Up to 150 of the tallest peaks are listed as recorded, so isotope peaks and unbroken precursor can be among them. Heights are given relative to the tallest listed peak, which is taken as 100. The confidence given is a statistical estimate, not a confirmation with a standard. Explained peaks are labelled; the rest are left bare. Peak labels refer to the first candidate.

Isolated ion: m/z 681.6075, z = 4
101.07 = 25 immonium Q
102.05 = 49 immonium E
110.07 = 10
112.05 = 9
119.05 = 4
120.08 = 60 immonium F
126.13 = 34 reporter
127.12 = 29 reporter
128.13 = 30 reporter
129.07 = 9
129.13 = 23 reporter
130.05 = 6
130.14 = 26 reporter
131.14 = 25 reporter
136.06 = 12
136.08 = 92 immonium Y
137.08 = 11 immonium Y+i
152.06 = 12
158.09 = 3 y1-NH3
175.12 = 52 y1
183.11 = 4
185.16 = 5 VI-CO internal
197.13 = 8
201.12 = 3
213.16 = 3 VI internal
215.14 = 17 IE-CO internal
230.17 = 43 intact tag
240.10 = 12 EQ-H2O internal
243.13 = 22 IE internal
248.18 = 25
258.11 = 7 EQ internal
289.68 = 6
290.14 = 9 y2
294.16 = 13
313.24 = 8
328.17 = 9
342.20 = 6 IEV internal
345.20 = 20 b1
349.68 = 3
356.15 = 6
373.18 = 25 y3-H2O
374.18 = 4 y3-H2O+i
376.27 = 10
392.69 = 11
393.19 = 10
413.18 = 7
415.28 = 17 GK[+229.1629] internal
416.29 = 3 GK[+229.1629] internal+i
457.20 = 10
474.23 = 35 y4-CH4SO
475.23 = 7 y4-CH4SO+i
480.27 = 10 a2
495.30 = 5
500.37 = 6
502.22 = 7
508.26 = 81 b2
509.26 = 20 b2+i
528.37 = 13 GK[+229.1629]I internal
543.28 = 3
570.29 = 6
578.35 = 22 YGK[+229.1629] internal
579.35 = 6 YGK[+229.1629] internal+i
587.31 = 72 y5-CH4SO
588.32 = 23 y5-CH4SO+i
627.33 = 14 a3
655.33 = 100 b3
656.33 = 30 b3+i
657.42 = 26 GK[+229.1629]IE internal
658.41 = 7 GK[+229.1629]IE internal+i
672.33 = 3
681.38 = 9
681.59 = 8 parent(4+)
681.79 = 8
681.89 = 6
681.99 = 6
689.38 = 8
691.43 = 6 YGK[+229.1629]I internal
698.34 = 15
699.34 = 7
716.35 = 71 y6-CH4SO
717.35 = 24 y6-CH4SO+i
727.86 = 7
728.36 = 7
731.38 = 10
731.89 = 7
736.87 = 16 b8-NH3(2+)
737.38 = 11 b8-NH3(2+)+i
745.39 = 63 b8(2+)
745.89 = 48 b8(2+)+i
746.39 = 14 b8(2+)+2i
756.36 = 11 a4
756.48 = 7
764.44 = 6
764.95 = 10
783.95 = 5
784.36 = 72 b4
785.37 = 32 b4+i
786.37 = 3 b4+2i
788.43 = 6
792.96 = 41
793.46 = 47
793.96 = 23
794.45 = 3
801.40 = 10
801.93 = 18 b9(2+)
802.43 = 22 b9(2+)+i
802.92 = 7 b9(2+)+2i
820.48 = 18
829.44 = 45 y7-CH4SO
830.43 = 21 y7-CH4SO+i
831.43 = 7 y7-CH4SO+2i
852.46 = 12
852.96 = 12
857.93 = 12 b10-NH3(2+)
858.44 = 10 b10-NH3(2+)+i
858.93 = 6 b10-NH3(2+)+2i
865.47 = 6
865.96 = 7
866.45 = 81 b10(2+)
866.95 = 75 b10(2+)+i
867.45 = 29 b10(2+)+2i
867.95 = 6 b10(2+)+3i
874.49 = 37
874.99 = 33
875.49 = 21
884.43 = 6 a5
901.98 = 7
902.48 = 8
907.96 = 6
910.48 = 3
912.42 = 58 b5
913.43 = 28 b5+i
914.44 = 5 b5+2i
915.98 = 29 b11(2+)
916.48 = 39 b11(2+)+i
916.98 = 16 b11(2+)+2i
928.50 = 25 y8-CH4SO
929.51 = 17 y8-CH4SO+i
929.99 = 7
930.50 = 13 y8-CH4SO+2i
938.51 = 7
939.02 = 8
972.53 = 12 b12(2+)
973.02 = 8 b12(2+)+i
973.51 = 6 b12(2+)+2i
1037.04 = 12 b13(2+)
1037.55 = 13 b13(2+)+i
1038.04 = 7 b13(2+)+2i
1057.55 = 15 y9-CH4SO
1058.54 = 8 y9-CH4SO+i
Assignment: [+229.1629]-DYFEQYGK[+229.1629]IEVIEIM[+15.9949]TDR
Estimated confidence: 99%
Chemical formula: C117[13C]8H193N25[15N]2O38S
Precursor mass error: +2.9 ppm
Neutral mass: 2722.401 Da
Residues the ladder does not order: Y6-K8, I14-T16

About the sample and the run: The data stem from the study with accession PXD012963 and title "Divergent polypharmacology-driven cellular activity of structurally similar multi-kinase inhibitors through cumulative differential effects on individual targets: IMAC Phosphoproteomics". Sample species: Homo sapiens. Recorded for this sample: strain: NCI-H1155; material: cells; health: lung cancer cell line; dose: 1 µM; time: 3 h; extract: IMAC phosphopeptide enrichment; tmt channels: DMSO vehicle, foretinib, cabozantinib (duplicates each). The experiment used Q Exactive as its mass spectrometer.